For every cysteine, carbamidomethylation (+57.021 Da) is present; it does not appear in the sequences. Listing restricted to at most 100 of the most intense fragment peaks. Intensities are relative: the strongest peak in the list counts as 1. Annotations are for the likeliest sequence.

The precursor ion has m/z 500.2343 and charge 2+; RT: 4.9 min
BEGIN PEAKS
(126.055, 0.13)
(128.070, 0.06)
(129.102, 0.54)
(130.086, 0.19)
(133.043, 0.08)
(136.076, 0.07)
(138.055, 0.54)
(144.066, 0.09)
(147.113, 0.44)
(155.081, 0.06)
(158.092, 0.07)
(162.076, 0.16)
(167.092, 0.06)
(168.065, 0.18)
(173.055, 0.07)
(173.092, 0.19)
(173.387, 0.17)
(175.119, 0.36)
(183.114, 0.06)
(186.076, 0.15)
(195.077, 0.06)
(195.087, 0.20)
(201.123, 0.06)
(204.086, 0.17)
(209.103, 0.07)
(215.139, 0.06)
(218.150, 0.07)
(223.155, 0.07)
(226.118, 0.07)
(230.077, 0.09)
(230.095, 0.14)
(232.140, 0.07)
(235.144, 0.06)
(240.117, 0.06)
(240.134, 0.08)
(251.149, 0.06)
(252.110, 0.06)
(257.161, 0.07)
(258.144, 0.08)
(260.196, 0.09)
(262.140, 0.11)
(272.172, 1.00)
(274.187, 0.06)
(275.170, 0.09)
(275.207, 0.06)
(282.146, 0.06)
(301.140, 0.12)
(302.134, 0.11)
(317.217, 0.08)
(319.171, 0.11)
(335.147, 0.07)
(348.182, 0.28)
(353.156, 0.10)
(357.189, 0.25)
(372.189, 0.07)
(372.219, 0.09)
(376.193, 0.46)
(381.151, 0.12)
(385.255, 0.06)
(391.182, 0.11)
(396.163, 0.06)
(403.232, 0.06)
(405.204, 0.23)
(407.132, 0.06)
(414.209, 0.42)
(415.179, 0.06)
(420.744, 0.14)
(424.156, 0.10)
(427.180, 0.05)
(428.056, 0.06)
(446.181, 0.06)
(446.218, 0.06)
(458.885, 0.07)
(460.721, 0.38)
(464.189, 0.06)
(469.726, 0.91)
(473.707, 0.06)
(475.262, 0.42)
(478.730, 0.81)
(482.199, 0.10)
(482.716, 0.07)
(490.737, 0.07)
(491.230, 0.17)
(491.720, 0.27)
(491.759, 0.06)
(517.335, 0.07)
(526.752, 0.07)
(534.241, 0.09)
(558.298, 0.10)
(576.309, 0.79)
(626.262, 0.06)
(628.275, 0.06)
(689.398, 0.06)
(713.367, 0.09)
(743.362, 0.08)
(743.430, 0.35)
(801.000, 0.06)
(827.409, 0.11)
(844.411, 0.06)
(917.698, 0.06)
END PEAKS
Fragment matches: 175.119 is y1 +R, 232.140 is y2 +G, 319.171 is y3 +S, 376.193 is y4 +G, 475.262 is y5 +V, 576.309 is y6 +T, 713.367 is y7 +H, 357.189 is y7++, 827.409 is y9 +GG, 414.209 is y9++, 173.055 is b1 +[Carbamyl]-E, 230.077 is b2 +G, 424.156 is b4 +GH, 158.092 is y1-NH3, 558.298 is y6-H2O, 348.182 is y7-H2O++, 405.204 is y9-H2O++, 396.163 is a4, 491.230 is parent-H2O++, 491.720 is parent-NH3++, 240.134 is int TVG-H2O, 252.110 is int GGH, 258.144 is int TVG, 353.156 is int GGHT
Putative peptide: [Carbamyl]-EGGHTVGSGR
Estimated probability: 0.90
Elemental formula: C38H62N16O16; Monoisotopic mass: 998.4530 Da; Share of listed intensity explained: 31%; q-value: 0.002; Precursor neutral mass: 998.454 Da; Residues the ladder does not order: none

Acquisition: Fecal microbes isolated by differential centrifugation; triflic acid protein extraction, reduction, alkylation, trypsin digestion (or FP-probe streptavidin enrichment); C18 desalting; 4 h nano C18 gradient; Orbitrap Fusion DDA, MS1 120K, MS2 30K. Sample details: organism: human gut microbiota; material: fecal microbes (stool). The digestion used trypsin. Run on Orbitrap Fusion, fragmented with HCD.